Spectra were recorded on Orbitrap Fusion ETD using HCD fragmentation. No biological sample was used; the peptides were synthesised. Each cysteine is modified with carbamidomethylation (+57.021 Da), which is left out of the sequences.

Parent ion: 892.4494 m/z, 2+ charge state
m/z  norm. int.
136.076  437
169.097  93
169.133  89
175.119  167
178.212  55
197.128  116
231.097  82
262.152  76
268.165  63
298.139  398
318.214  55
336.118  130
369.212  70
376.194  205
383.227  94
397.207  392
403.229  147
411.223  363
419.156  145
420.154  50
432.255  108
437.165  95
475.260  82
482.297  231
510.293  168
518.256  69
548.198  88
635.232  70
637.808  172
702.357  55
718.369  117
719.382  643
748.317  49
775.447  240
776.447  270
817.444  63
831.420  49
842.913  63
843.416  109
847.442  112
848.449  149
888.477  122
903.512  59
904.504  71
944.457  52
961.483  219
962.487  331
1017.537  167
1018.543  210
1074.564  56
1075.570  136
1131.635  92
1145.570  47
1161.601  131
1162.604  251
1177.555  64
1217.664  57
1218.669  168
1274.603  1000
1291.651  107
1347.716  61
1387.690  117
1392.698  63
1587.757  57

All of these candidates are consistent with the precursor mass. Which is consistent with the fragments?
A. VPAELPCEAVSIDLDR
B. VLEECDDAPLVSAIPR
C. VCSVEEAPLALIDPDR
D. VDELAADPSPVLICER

A, namely VPAELPCEAVSIDLDR. Counting the matched b and y ions gives 16 for A, 2 for B, 3 for C and 2 for D.

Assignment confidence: very high
Peaks accounted for:
1274.60 → y11
298.14 → int. PAE
397.21 → b4
411.22 → int. PAEL
482.30 → a5
637.81 → y11++
510.29 → b5
175.12 → y1
403.23 → y3
888.48 → y8
1387.69 → y12
718.37 → y6
197.13 → b2
843.42 → y15++ isotope
169.13 → a2
369.21 → a4
518.26 → y4
1177.56 → y10
268.17 → b3
817.44 → y7
842.91 → y15++
1587.76 → y14